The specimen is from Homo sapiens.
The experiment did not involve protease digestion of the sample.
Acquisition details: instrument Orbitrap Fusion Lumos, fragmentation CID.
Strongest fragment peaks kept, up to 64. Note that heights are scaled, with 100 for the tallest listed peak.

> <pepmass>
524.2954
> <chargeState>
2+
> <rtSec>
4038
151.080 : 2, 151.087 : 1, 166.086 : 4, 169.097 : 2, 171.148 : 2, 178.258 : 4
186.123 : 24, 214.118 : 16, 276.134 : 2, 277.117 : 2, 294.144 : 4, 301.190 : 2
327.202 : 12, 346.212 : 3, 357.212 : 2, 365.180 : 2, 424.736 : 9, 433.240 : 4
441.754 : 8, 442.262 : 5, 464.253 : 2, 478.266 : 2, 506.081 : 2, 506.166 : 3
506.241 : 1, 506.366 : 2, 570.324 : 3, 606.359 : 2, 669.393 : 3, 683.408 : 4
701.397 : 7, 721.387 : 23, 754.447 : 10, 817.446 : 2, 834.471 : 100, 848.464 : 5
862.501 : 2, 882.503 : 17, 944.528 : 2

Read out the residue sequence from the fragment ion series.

Taking the precursor at m/z 524.2954 with its charge of 2+, we get a neutral mass of 1046.576 Da.

For the y series, read from the C-terminus and start from water plus a proton (19.018):
y1 166.086: +147.068 = F
y2 294.144: +128.058 = Q
y3 365.180: +71.036 = A
y4 478.266: +113.086 = L/I
y5 606.359: +128.093 = K
y6 721.387: +115.028 = D
y7 834.471: +113.084 = L/I
Gap from the last y ion to MH+: 213.11 = possibly G + R, or N + V (order not shown)

The b ladder begins at 1.007 (a proton) and is read from the N-terminus:
b2 214.118: +213.111 = possibly G + R, or N + V (order not shown)
b3 327.202: +113.084 = L/I
b5 570.324: +243.122 = possibly D + K, or R + S (order not shown)
b6 683.408: +113.084 = L/I
b7 754.447: +71.039 = A
b8 882.503: +128.056 = Q
Last b -> MH+ - H2O (whole peptide): 147.07 = F

These steps get as far as <213.111>LDKLAQF, leaving the gaps open. Mass does not tell L from I, so L stands for either.

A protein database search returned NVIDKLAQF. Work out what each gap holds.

NV accounts for the 213.111 gap (calc. 213.111).
The whole peptide comes to 1046.576 Da, against 1046.576 measured.

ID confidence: very strong, 99%
Fragment assignments: 166.086 -> y1; 186.123 -> a2; 214.118 -> b2; 276.134 -> y2-H2O; 277.117 -> y2-NH3; 294.144 -> y2; 327.202 -> b3; 357.212 -> int IDK; 365.180 -> y3; 433.240 -> b8-NH3^2; 441.754 -> b8^2; 478.266 -> y4; 570.324 -> b5; 606.359 -> y5; 683.408 -> b6; 721.387 -> y6; 754.447 -> b7; 817.446 -> y7-NH3; 834.471 -> y7; 882.503 -> b8